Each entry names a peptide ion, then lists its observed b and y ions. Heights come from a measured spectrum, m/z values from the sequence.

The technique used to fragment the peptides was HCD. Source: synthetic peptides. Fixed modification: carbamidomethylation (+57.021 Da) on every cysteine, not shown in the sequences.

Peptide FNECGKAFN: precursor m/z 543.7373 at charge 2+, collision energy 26
productMz:133.061; relInt:32; id:y1
productMz:262.119; relInt:100; id:b2
productMz:280.129; relInt:10; id:y2
productMz:348.660; relInt:1; id:y6²⁺
productMz:351.166; relInt:4; id:y3
productMz:391.161; relInt:40; id:b3
productMz:404.176; relInt:5; id:b7²⁺
productMz:413.182; relInt:8; id:y7²⁺
productMz:470.203; relInt:16; id:y8²⁺
productMz:477.711; relInt:8; id:b8²⁺
productMz:479.261; relInt:5; id:y4
productMz:536.283; relInt:44; id:y5
productMz:551.192; relInt:6; id:b4
productMz:608.213; relInt:1; id:b5
productMz:696.313; relInt:52; id:y6
productMz:736.308; relInt:7; id:b6
productMz:807.345; relInt:45; id:b7
productMz:825.356; relInt:83; id:y7
productMz:939.399; relInt:25; id:y8
productMz:954.414; relInt:24; id:b8

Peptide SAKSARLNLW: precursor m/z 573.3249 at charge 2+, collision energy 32
productMz:159.076; relInt:9; id:b2
productMz:205.097; relInt:21; id:y1
productMz:287.171; relInt:3; id:b3
productMz:301.174; relInt:1; id:b6²⁺
productMz:318.181; relInt:8; id:y2
productMz:357.716; relInt:1; id:b7²⁺
productMz:374.203; relInt:5; id:b4
productMz:414.738; relInt:19; id:b8²⁺
productMz:432.224; relInt:1; id:y3
productMz:445.241; relInt:1; id:b5
productMz:471.280; relInt:16; id:b9²⁺
productMz:494.290; relInt:31; id:y8²⁺
productMz:529.809; relInt:6; id:y9²⁺
productMz:601.342; relInt:4; id:b6
productMz:701.409; relInt:5; id:y5
productMz:714.426; relInt:3; id:b7
productMz:772.446; relInt:20; id:y6
productMz:828.469; relInt:22; id:b8
productMz:859.478; relInt:100; id:y7
productMz:941.553; relInt:15; id:b9
productMz:987.573; relInt:22; id:y8
productMz:1058.611; relInt:1; id:y9

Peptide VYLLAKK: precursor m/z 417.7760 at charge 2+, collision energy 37
productMz:147.113; relInt:46; id:y1
productMz:230.168; relInt:1; id:y4²⁺
productMz:263.139; relInt:70; id:b2
productMz:275.208; relInt:100; id:y2
productMz:286.710; relInt:2; id:y5²⁺
productMz:346.245; relInt:98; id:y3
productMz:368.242; relInt:2; id:y6²⁺
productMz:376.223; relInt:8; id:b3
productMz:459.329; relInt:81; id:y4
productMz:572.413; relInt:88; id:y5
productMz:735.476; relInt:36; id:y6

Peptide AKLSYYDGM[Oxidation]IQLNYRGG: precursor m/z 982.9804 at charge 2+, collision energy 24
productMz:200.139; relInt:62; id:b2
productMz:289.162; relInt:37; id:y3
productMz:313.223; relInt:31; id:b3
productMz:400.255; relInt:16; id:b4
productMz:563.319; relInt:26; id:b5
productMz:566.268; relInt:76; id:y5
productMz:679.352; relInt:51; id:y6
productMz:726.382; relInt:35; id:b6
productMz:807.411; relInt:67; id:y7
productMz:841.409; relInt:91; id:b7
productMz:883.414; relInt:16; id:y15²⁺
productMz:916.954; relInt:23; id:b15²⁺
productMz:920.495; relInt:33; id:y8
productMz:1045.466; relInt:27; id:b9
productMz:1124.552; relInt:100; id:y10
productMz:1158.550; relInt:19; id:b10
productMz:1239.579; relInt:47; id:y11
productMz:1399.693; relInt:28; id:b12
productMz:1402.642; relInt:74; id:y12
productMz:1565.705; relInt:22; id:y13
productMz:1652.737; relInt:29; id:y14

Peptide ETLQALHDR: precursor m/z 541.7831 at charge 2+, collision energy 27
productMz:175.119; relInt:22; id:y1
productMz:231.098; relInt:26; id:b2
productMz:270.648; relInt:1; id:y4²⁺
productMz:290.146; relInt:24; id:y2
productMz:306.167; relInt:2; id:y5²⁺
productMz:344.182; relInt:6; id:b3
productMz:370.196; relInt:18; id:y6²⁺
productMz:397.214; relInt:1; id:b7²⁺
productMz:426.738; relInt:71; id:y7²⁺
productMz:427.205; relInt:49; id:y3
productMz:472.240; relInt:7; id:b4
productMz:477.262; relInt:32; id:y8²⁺
productMz:540.289; relInt:64; id:y4
productMz:543.277; relInt:11; id:b5
productMz:611.326; relInt:100; id:y5
productMz:656.361; relInt:3; id:b6
productMz:739.385; relInt:59; id:y6
productMz:793.420; relInt:5; id:b7
productMz:852.469; relInt:28; id:y7
productMz:908.447; relInt:6; id:b8
productMz:953.516; relInt:1; id:y8

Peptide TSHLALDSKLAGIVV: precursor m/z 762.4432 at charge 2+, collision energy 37
productMz:118.086; relInt:2; id:y1
productMz:189.087; relInt:3; id:b2
productMz:217.155; relInt:18; id:y2
productMz:326.146; relInt:100; id:b3
productMz:439.230; relInt:36; id:b4
productMz:510.267; relInt:37; id:b5
productMz:533.798; relInt:5; id:b10²⁺
productMz:597.828; relInt:6; id:b12²⁺
productMz:623.351; relInt:18; id:b6
productMz:654.370; relInt:5; id:b13²⁺
productMz:738.378; relInt:23; id:b7
productMz:825.410; relInt:11; id:b8
productMz:953.505; relInt:9; id:b9
productMz:1014.619; relInt:3; id:y10
productMz:1066.589; relInt:3; id:b10
productMz:1194.648; relInt:4; id:b12

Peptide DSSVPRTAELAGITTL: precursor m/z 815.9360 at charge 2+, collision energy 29
productMz:132.102; relInt:11; id:y1
productMz:233.150; relInt:52; id:y2
productMz:290.098; relInt:6; id:b3
productMz:334.197; relInt:34; id:y3
productMz:389.167; relInt:6; id:b4
productMz:528.770; relInt:15; id:b10²⁺
productMz:564.288; relInt:54; id:b11²⁺
productMz:592.799; relInt:34; id:b12²⁺
productMz:649.341; relInt:8; id:b13²⁺
productMz:699.865; relInt:52; id:b14²⁺
productMz:814.405; relInt:10; id:b8
productMz:943.448; relInt:30; id:b9
productMz:1056.532; relInt:36; id:b10
productMz:1127.569; relInt:74; id:b11
productMz:1184.591; relInt:100; id:b12
productMz:1242.705; relInt:20; id:y12
productMz:1297.675; relInt:67; id:b13
productMz:1398.722; relInt:14; id:b14

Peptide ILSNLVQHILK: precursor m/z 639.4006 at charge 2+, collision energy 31
productMz:147.113; relInt:16; id:y1
productMz:227.175; relInt:40; id:b2
productMz:260.197; relInt:14; id:y2
productMz:314.207; relInt:6; id:b3
productMz:373.281; relInt:7; id:y3
productMz:425.779; relInt:3; id:y7²⁺
productMz:428.250; relInt:11; id:b4
productMz:453.264; relInt:1; id:b8²⁺
productMz:482.801; relInt:4; id:y8²⁺
productMz:509.806; relInt:1; id:b9²⁺
productMz:510.340; relInt:20; id:y4
productMz:526.317; relInt:30; id:y9²⁺
productMz:541.334; relInt:5; id:b5
productMz:582.859; relInt:23; id:y10²⁺
productMz:638.398; relInt:24; id:y5
productMz:640.403; relInt:1; id:b6
productMz:737.467; relInt:44; id:y6
productMz:768.461; relInt:2; id:b7
productMz:850.551; relInt:17; id:y7
productMz:905.520; relInt:21; id:b8
productMz:964.594; relInt:17; id:y8
productMz:1018.604; relInt:7; id:b9
productMz:1051.626; relInt:100; id:y9
productMz:1131.688; relInt:4; id:b10
productMz:1164.710; relInt:13; id:y10

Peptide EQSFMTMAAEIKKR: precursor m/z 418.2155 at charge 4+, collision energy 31
productMz:175.119; relInt:36; id:y1
productMz:258.108; relInt:9; id:b2
productMz:272.700; relInt:16; id:y4²⁺
productMz:303.214; relInt:13; id:y2
productMz:337.221; relInt:5; id:y5²⁺
productMz:345.140; relInt:11; id:b3
productMz:372.740; relInt:38; id:y6²⁺
productMz:408.259; relInt:100; id:y7²⁺
productMz:431.309; relInt:26; id:y3
productMz:473.779; relInt:51; id:y8²⁺
productMz:492.209; relInt:8; id:b4
productMz:524.303; relInt:36; id:y9²⁺
productMz:544.393; relInt:24; id:y4
productMz:589.823; relInt:3; id:y10²⁺
productMz:623.249; relInt:2; id:b5
productMz:673.436; relInt:21; id:y5
productMz:744.473; relInt:22; id:y6
productMz:815.510; relInt:33; id:y7
productMz:946.550; relInt:3; id:y8

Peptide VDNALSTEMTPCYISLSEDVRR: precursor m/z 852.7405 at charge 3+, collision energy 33
productMz:175.119; relInt:32; id:y1
productMz:215.103; relInt:14; id:b2
productMz:329.146; relInt:40; id:b3
productMz:400.183; relInt:28; id:b4
productMz:430.288; relInt:22; id:y3
productMz:747.872; relInt:46; id:y12²⁺
productMz:798.396; relInt:19; id:y13²⁺
productMz:863.916; relInt:19; id:y14²⁺
productMz:928.438; relInt:28; id:y15²⁺
productMz:978.961; relInt:26; id:y16²⁺
productMz:1022.477; relInt:100; id:y17²⁺
productMz:1079.019; relInt:49; id:y18²⁺

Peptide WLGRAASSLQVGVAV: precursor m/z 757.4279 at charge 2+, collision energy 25
productMz:118.086; relInt:5; id:y1
productMz:189.123; relInt:37; id:y2
productMz:288.192; relInt:7; id:y3
productMz:300.171; relInt:7; id:b2
productMz:345.213; relInt:7; id:y4
productMz:444.282; relInt:10; id:y5
productMz:471.761; relInt:4; id:b9²⁺
productMz:535.791; relInt:49; id:b10²⁺
productMz:572.340; relInt:9; id:y6
productMz:584.330; relInt:7; id:b5
productMz:585.325; relInt:34; id:b11²⁺
productMz:613.836; relInt:100; id:b12²⁺
productMz:655.367; relInt:17; id:b6
productMz:663.370; relInt:46; id:b13²⁺
productMz:698.888; relInt:18; id:b14²⁺
productMz:742.399; relInt:10; id:b7
productMz:829.432; relInt:7; id:b8
productMz:942.516; relInt:36; id:b9
productMz:1070.574; relInt:54; id:b10
productMz:1169.643; relInt:35; id:b11
productMz:1214.685; relInt:9; id:y13
productMz:1226.664; relInt:35; id:b12
productMz:1325.732; relInt:16; id:b13

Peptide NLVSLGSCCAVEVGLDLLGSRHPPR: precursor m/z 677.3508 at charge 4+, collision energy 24
productMz:175.119; relInt:12; id:y1
productMz:228.134; relInt:61; id:b2
productMz:327.203; relInt:49; id:b3
productMz:403.723; relInt:8; id:y7²⁺
productMz:414.235; relInt:13; id:b4
productMz:516.807; relInt:8; id:y9²⁺
productMz:630.862; relInt:8; id:y11²⁺
productMz:659.373; relInt:73; id:y12²⁺
productMz:671.372; relInt:32; id:b7
productMz:708.354; relInt:16; id:y19³⁺
productMz:708.907; relInt:23; id:y13²⁺
productMz:727.362; relInt:52; id:y20³⁺
productMz:765.056; relInt:38; id:y21³⁺
productMz:773.428; relInt:60; id:y14²⁺
productMz:794.067; relInt:100; id:y22³⁺
productMz:822.963; relInt:31; id:y15²⁺
productMz:827.090; relInt:85; id:y23³⁺
productMz:858.481; relInt:22; id:y16²⁺
productMz:938.497; relInt:19; id:y17²⁺
productMz:1018.512; relInt:15; id:y18²⁺
productMz:1062.028; relInt:9; id:y19²⁺
productMz:1090.539; relInt:26; id:y20²⁺

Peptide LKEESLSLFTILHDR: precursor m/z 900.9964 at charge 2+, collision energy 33
productMz:175.119; relInt:43; id:y1
productMz:242.186; relInt:28; id:b2
productMz:290.146; relInt:15; id:y2
productMz:371.229; relInt:38; id:b3
productMz:427.205; relInt:20; id:y3
productMz:500.271; relInt:10; id:b4
productMz:540.289; relInt:45; id:y4
productMz:587.304; relInt:16; id:b5
productMz:653.373; relInt:17; id:y5
productMz:700.388; relInt:8; id:b6
productMz:754.421; relInt:39; id:y6
productMz:787.420; relInt:10; id:b7
productMz:844.454; relInt:27; id:y14²⁺
productMz:900.504; relInt:10; id:b8
productMz:1014.573; relInt:44; id:y8
productMz:1047.572; relInt:8; id:b9
productMz:1101.605; relInt:100; id:y9
productMz:1214.689; relInt:37; id:y10
productMz:1261.704; relInt:7; id:b11
productMz:1301.721; relInt:53; id:y11
productMz:1430.764; relInt:35; id:y12
productMz:1559.806; relInt:52; id:y13

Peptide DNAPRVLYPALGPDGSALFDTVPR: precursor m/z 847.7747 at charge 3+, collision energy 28
productMz:175.119; relInt:6; id:y1
productMz:230.077; relInt:4; id:b2
productMz:272.172; relInt:30; id:y2
productMz:301.114; relInt:5; id:b3
productMz:371.240; relInt:3; id:y3
productMz:465.246; relInt:8; id:b8²⁺
productMz:472.288; relInt:16; id:y4
productMz:513.772; relInt:11; id:b9²⁺
productMz:549.291; relInt:10; id:b10²⁺
productMz:587.315; relInt:16; id:y5
productMz:605.833; relInt:7; id:b11²⁺
productMz:634.343; relInt:11; id:b12²⁺
productMz:637.822; relInt:46; id:y12²⁺
productMz:666.333; relInt:28; id:y13²⁺
productMz:722.875; relInt:7; id:y14²⁺
productMz:734.383; relInt:44; id:y6
productMz:766.421; relInt:16; id:b7
productMz:768.894; relInt:13; id:b15²⁺
productMz:806.920; relInt:11; id:y16²⁺
productMz:812.410; relInt:4; id:b16²⁺
productMz:847.467; relInt:71; id:y7
productMz:847.928; relInt:100; id:b17²⁺
productMz:918.504; relInt:19; id:y8
productMz:929.484; relInt:46; id:b8
productMz:1005.536; relInt:12; id:y9
productMz:1026.537; relInt:4; id:b9
productMz:1062.558; relInt:17; id:y10
productMz:1097.574; relInt:40; id:b10
productMz:1177.585; relInt:6; id:y11
productMz:1210.658; relInt:33; id:b11
productMz:1267.679; relInt:32; id:b12
productMz:1274.638; relInt:22; id:y12
productMz:1331.659; relInt:25; id:y13